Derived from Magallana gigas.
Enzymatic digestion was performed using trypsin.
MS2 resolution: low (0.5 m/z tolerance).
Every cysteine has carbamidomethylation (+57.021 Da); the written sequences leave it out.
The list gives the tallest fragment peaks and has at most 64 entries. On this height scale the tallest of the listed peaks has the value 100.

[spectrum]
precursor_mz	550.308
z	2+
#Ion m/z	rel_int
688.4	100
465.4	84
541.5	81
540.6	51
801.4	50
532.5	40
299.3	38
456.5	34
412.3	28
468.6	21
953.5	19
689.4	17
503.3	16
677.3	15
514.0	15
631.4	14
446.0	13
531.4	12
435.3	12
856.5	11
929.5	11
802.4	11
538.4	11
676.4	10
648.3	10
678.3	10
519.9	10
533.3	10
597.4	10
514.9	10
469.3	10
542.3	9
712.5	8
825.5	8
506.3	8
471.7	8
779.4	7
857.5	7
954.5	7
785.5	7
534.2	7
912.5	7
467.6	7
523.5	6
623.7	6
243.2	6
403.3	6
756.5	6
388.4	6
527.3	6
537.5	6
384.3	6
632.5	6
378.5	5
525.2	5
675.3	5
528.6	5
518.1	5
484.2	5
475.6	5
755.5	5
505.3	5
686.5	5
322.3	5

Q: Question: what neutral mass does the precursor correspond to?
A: 1098.601 Da = 2 × (m/z − 1.00728).

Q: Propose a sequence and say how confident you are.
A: AVQLGQDLQK
Chance of being right: 0.99

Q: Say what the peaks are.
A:
ion	m/z
y3	388.4
y4	503.3
y5	631.4
y6	688.4
y7	801.4
y8	929.5
y8++	465.4
b3	299.3
b4	412.3
b5	469.3
b6	597.4
b8	825.5
b9	953.5
y8-NH3	912.5
y8-H2O++	456.5
a4	384.3
precursor-H2O++	541.5
y5 13C	632.5
y6 13C	689.4
y7 13C	802.4
b9 13C	954.5